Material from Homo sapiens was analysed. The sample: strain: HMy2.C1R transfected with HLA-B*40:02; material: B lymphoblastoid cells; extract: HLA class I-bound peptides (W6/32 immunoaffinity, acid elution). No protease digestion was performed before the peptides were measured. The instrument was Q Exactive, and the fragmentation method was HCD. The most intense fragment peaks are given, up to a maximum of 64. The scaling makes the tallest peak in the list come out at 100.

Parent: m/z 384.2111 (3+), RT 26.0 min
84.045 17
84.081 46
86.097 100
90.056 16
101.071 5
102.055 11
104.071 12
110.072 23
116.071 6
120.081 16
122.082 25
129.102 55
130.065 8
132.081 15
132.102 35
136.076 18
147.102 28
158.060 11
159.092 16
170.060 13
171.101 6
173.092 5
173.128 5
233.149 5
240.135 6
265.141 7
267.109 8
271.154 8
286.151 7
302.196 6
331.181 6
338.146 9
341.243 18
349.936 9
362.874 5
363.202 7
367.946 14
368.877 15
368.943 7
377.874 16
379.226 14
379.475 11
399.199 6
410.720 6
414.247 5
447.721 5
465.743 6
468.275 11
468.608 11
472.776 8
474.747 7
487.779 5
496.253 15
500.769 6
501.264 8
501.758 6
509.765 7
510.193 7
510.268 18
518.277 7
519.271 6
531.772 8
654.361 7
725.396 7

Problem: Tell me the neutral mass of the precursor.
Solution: Take the m/z, subtract 1.00728, multiply what remains by 3, and you get 1149.611 Da.

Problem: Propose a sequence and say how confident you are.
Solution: REKDYKQAL
Match probability: 99%

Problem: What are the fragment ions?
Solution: 132.10 (y1), 286.15 (b2), 414.25 (b3), 265.14 (b4++), 410.72 (b6++), 474.75 (b7++), 510.27 (b8++), 465.74 (b7-H2O++), 501.26 (b8-H2O++), 501.76 (b8-NH3++), 84.05 (imm(E-H2O)), 84.08 (imm(K-NH3)), 86.10 (imm(L/I)), 101.07 (imm(Q)), 102.06 (imm(E)), 136.08 (imm(Y))

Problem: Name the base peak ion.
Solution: m/z 86.097 = imm(L/I); the immonium ion of leucine or isoleucine.

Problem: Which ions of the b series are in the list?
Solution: b2, b3, b4, b6, b7 and b8.

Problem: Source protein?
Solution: Zinc finger CCCH domain-containing protein 7B (ZC3H7B, Q9UGR2), residues 48 to 56.